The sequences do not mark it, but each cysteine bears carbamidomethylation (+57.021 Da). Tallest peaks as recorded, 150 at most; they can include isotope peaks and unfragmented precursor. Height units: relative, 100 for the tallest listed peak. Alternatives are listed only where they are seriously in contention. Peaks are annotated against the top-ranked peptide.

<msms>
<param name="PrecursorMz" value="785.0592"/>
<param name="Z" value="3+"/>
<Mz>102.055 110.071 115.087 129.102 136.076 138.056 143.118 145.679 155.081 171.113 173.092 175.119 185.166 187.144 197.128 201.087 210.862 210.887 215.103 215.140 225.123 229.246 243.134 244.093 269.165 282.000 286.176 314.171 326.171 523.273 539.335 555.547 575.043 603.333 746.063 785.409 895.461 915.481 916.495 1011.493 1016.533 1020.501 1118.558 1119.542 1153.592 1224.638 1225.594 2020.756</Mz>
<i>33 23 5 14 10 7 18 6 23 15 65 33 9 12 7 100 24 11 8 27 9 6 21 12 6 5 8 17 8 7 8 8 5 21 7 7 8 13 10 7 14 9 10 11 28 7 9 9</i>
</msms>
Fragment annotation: 175.12 -> y1 +R, 915.48 -> y8, 1016.53 -> y9 +T, 1153.59 -> y10 +H, 1224.64 -> y11 +A, 1020.50 -> y18++, 201.09 -> b2 +AE, 314.17 -> b3 +L, 1011.49 -> y18-H2O++, 173.09 -> a2, 286.18 -> a3, 143.12 -> int(GL-CO), 171.11 -> int(GL), 187.14 -> int(TI-CO), 197.13 -> int(TI-H2O), 215.14 -> int(TI), 225.12 -> int(EL-H2O), 243.13 -> int(EL), 244.09 -> int(NE), 102.06 -> immonium E, 110.07 -> immonium H
Interpretation: AELETINEQTAHTGLQEALER
Confidence in the match: 90%
Other candidates: n/a
Calculated mass: 2352.1557 Da
Explained intensity: 65%
Backbone bonds with an ion: 7 of 20
Observed mass: 2352.156 Da

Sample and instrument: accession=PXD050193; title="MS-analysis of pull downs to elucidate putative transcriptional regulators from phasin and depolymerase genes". Taxonomy: Cupriavidus necator H16. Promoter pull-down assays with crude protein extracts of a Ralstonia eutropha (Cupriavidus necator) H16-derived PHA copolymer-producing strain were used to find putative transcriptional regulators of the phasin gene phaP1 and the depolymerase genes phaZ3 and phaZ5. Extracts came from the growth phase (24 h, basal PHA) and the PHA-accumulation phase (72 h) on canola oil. Experimental condition: strain: Re2058/pCB113 (derived from H16); material: promoter pull-down eluate from crude protein extract; medium: mineral salts medium with canola oil and urea; treatment: promoter DNA pull-down. Digested with trypsin. The mass spectrometer used for acquisition was Q Exactive HF. Fragment m/z values are singly charged equivalents where a charge could be assigned, and as recorded otherwise.